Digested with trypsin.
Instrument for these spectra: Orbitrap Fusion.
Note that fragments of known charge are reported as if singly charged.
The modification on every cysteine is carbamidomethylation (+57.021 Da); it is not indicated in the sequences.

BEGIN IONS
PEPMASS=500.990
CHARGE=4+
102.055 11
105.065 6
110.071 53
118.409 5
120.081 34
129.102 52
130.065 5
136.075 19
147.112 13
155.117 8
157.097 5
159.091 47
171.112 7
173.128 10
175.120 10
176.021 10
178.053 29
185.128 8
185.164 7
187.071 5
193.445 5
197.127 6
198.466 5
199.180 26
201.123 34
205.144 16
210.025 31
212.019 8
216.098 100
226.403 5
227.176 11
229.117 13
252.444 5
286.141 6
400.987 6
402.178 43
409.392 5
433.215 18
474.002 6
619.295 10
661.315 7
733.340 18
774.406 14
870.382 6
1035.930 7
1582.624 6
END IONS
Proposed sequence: VEGVVAHEYFHNWSGNR
Est. probability: 90%
Elemental formula: C90H125N27O26 | Monoisotopic mass: 1999.9289 Da | Explained intensity: 37% | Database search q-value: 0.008 | Observed mass: 1999.931 Da
Annotation: immonium E (102.055); immonium H (110.071); immonium F (120.081); immonium Y (136.075); immonium W (159.091); y1 (175.120); a2 (201.123); b2 (229.117); b3 (286.141); y4 (433.215); y5 (619.295); y6 (733.340); y7 (870.382)